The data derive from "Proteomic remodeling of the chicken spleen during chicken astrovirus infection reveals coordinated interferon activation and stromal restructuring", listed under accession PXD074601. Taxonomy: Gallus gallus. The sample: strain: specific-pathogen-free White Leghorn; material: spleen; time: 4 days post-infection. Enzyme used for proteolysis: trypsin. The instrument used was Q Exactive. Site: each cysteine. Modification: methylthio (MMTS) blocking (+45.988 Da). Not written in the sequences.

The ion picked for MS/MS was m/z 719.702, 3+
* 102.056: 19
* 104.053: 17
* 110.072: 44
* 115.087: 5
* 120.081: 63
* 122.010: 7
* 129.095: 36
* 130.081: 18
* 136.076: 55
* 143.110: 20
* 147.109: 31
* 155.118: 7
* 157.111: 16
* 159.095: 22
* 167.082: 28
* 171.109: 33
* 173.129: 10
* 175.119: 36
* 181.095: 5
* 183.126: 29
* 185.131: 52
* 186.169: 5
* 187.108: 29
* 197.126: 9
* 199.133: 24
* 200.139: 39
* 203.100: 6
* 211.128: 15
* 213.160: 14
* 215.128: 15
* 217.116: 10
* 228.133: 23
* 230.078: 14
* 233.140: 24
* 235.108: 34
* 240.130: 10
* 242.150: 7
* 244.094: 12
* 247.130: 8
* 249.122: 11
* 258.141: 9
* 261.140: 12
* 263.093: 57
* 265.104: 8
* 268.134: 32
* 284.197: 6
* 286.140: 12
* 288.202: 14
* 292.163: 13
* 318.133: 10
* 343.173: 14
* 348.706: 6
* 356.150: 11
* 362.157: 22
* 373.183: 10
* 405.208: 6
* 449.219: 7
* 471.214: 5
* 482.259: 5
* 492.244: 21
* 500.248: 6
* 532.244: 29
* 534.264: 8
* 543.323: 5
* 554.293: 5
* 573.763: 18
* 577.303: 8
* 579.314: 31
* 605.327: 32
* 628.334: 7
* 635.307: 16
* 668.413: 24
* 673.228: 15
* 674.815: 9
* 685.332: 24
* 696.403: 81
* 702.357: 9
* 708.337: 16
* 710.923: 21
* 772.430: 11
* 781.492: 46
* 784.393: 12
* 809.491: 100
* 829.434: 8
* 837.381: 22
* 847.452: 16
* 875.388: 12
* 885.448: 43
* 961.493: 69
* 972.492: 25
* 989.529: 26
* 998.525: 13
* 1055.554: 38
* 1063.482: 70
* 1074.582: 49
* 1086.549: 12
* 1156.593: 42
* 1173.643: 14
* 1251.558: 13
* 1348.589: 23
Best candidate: TDRIPLIPSTPEEMADMLK
Reliability: very high, 99%
Formula: C93H157N23O31S2; Matched intensity: 24%; Bonds covered: 9 of 18; Protein match: acylglycerol lipase (ABHD6, A0A8V1A7A0); Location: 238-256; Organism: Gallus gallus; Precursor neutral mass: 2156.084 Da
Explained peaks: 577.303 [y5], 708.337 [y6], 837.381 [y7], 1063.482 [y9], 532.244 [y9++], 1251.558 [y11], 674.815 [y12++], 373.183 [b3], 292.163 [b5++], 696.403 [b6], 348.706 [b6++], 809.491 [b7], 573.763 [y10-H2O++], 356.150 [b3-NH3], 668.413 [a6], 781.492 [a7], 286.140 [int. PST], 102.056 [E immonium], 104.053 [M immonium]